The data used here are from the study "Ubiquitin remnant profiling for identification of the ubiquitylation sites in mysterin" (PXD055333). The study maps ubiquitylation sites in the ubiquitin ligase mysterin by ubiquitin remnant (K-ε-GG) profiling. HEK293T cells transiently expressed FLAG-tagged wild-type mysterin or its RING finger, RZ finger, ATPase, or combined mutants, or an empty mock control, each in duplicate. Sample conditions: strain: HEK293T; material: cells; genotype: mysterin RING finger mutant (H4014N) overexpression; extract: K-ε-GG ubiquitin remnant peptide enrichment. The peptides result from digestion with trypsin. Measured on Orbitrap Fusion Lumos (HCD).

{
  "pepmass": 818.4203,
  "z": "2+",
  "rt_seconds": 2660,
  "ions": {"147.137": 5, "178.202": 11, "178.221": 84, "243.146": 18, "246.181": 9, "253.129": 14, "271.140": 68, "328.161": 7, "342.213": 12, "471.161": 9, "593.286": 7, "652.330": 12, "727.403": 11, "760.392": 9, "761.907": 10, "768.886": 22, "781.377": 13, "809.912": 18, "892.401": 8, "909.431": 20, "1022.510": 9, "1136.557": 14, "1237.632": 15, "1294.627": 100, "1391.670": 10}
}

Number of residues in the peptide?
13 residues long.

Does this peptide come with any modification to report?
Yes, as follows: a diglycine remnant of ubiquitin on K2.

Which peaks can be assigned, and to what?
- y(2)+ +VK, 246.181
- y(5)+ +NEY, 652.330
- y(6)+ +E, 781.377
- y(7)+ +Q, 909.431
- y(8)+ +I, 1022.510
- y(9)+ +N, 1136.557
- y(11)+ +GT, 1294.627
- y(12)++ +K(+114.04), 768.886
- b(2)+ +VK(+114.04), 342.213
- b(6)+, 727.403
- y(7)-NH3+, 892.401
- parent-NH3++, 809.912

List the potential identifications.
VK(+114.04)GTNIQENEYVK
Confidence in the match: 0.99

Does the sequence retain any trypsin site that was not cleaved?
Count: 0.

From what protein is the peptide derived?
Protein pelota homolog (PELO, Q9BRX2), residues 83 to 95.

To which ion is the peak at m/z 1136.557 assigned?
m/z 1136.557, ion y(9)+, the last 9 residues (NIQENEYVK), charge 1+.